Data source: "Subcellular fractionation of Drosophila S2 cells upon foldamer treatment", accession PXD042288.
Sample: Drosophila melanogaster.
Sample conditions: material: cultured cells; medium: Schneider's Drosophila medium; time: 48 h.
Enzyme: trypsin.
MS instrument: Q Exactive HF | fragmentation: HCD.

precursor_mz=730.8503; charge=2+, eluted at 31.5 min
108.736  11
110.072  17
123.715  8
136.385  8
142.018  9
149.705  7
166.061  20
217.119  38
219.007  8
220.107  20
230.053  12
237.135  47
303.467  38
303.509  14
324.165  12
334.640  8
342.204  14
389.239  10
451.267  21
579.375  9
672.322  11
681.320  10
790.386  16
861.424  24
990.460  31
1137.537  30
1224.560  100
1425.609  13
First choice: VHSFEAHSDYLR, probability 99%
Molecular formula: C65H93N19O20 | Bonds covered: 7 of 11 | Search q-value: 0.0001 | Protein: Coatomer subunit beta' (beta'COP, O62621) | Taxon: Drosophila melanogaster | Residues the ladder does not order: H7-D9, Y10-R12
Ions assigned: 451.267: y3, 790.386: y6, 861.424: y7, 990.460: y8, 1137.537: y9, 1224.560: y10, 681.320: y11 2+, 237.135: b2, 324.165: b3, 110.072: imm(H)